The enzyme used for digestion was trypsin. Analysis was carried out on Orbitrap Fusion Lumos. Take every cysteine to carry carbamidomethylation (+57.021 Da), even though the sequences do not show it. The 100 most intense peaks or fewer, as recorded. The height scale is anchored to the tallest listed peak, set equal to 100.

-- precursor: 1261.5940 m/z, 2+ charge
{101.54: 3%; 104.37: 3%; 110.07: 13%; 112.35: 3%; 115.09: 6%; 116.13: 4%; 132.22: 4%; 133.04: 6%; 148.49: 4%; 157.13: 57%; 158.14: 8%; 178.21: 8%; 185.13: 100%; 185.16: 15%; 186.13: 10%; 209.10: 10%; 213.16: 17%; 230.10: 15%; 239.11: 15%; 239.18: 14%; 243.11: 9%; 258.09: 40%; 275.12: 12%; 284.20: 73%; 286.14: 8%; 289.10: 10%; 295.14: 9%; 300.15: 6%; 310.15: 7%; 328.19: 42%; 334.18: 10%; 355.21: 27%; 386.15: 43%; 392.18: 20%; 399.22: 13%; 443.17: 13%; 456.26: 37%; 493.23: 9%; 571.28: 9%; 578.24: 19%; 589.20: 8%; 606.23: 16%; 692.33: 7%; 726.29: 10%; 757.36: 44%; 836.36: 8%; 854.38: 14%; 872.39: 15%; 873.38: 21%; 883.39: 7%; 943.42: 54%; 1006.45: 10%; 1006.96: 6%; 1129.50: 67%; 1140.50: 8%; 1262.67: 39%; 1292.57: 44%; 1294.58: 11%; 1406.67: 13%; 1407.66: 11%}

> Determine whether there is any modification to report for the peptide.
The answer is no.

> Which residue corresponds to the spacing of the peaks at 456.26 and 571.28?
gap=115.02; residue=aspartate (D); residue mass=115.03

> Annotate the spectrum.
355.21: y3 +HAK
456.26: y4 +T
571.28: y5 +D
757.36: y6 +W
872.39: y7 +D
943.42: y8 +A
1129.50: y9 +W
1292.57: y10 +Y
185.13: b2 +AI
284.20: b3 +V
854.38: y7-H2O
157.13: a2
185.16: IV-CO internal
209.10: HA internal
213.16: IV internal
230.10: PC-CO internal
239.11: TH internal
258.09: PC internal
289.10: CQ internal
310.15: THA internal
328.19: VLD internal
334.18: GYL internal
386.15: PCQ internal
443.17: PCQG internal
606.23: PCQGY internal
110.07: immonium H
133.04: immonium C(cam)
158.14: a2 isotope
186.13: b2 isotope

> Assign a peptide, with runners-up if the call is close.
AIVLDPCQGYLYWADWDTHAK
ID confidence: firm, 98%
Runners-up: none found

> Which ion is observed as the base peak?
The peak at m/z 185.13 belongs to b2, i.e. the first 2 residues (AI), charge 1+.

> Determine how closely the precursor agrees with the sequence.
-0.1 ppm, based on a calculated m/z of 1261.5941.

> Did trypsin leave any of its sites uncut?
Zero.

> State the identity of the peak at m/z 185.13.
The annotation at m/z 185.13 is b2, which stands for the first 2 residues (AI), charge 1+.